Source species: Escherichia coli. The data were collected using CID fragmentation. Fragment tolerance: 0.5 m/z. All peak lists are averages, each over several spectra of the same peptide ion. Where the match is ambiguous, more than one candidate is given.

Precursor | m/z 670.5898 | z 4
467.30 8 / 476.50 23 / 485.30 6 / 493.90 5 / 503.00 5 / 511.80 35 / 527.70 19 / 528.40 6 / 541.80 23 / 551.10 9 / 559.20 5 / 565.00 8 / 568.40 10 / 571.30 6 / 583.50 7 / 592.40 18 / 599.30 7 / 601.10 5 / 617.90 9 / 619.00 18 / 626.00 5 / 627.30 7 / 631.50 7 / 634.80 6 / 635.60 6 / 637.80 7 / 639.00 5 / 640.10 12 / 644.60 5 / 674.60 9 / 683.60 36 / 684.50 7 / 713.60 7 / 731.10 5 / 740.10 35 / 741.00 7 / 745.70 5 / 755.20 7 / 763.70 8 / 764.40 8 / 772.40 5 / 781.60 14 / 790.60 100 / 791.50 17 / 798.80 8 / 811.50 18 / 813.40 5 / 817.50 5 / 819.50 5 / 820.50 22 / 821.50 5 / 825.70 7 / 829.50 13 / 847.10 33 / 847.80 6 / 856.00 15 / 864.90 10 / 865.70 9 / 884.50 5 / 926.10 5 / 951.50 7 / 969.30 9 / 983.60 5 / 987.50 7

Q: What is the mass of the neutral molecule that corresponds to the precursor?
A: 2678.330 Da, calculated as (m/z − 1.00728) × 4.

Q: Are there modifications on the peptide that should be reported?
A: No.

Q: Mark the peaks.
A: 476.50 = y9²⁺ | 511.80 = y10²⁺ | 551.10 = b10²⁺ | 568.40 = y11²⁺ | 599.30 = b5 | 617.90 = y18³⁺ | 619.00 = y12²⁺ | 683.60 = y13²⁺ | 740.10 = y14²⁺ | 781.60 = y22³⁺ or y15-H2O²⁺ | 790.60 = y15²⁺ | 820.50 = b15-H2O²⁺ | 829.50 = b15²⁺ or b7 | 847.10 = y16²⁺ | 856.00 = b16-H2O²⁺ | 864.90 = b16²⁺ or y24³⁺ | 951.50 = y9 | 987.50 = b9

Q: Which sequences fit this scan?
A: SHINFDDGTITIETIAGTEPAAHLR (99%)

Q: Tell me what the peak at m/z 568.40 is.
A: The ion observed at m/z 568.40 is y11²⁺. It represents the last 11 residues (IAGTEPAAHLR), charge 2+.